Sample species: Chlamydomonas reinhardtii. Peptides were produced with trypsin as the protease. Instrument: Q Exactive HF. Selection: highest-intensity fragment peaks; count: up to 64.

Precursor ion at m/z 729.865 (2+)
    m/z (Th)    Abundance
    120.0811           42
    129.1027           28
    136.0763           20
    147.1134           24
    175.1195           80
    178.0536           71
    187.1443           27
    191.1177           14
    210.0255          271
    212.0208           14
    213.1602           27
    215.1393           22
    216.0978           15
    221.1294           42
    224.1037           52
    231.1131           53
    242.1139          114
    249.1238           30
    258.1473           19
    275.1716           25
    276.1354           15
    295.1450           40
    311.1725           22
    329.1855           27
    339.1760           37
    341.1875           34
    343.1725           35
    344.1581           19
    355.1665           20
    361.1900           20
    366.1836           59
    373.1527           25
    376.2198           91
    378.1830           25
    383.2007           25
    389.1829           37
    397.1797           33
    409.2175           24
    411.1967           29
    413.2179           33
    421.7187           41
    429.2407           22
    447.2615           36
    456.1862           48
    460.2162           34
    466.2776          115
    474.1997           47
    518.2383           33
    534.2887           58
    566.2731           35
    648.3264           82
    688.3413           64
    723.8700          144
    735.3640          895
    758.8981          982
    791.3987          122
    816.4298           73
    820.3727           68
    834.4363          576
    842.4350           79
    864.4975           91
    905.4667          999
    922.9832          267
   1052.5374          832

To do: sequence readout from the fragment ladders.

Precursor at m/z 729.865 and 2+, hence neutral mass 1457.715 Da.

y series read C-terminus first; origin at water plus a proton (19.018):
y1 147.1134: +128.0956 = K
y2 275.1716: +128.0582 = Q
y3 376.2198: +101.0482 = T
y4 447.2615: +71.0417 = A
y5 534.2887: +87.0272 = S
y6 648.3264: +114.0377 = N
y7 735.3640: +87.0376 = S
y8 834.4363: +99.0723 = V
y9 905.4667: +71.0304 = A
y10 1052.5374: +147.0707 = F
The gap from the last y ion to the whole peptide (MH+) is 406.19, which corresponds to an unassigned stretch

Together the steps give [406.19]FAVSNSATQK, with each open stretch written as its mass.

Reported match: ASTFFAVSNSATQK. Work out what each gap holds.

406.19 Da is ASTF, whose residues add up to 406.185.
Its calculated mass is 1457.715 Da, and the precursor gives 1457.715.

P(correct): 0.99
Explained peaks: 120.0811 [imm. F], 129.1027 [y1-H2O], 147.1134 [y1], 221.1294 [int. TF-CO], 231.1131 [int. TF-H2O], 242.1139 [b3-H2O], 249.1238 [int. TF], 258.1473 [y2-NH3], 275.1716 [y2], 295.1450 [int. FF], 366.1836 [int. FFA], 376.2198 [y3], 389.1829 [b4-H2O], 429.2407 [y4-H2O], 447.2615 [y4], 534.2887 [y5], 648.3264 [y6], 735.3640 [y7], 816.4298 [y8-H2O], 834.4363 [y8], 905.4667 [y9], 1052.5374 [y10]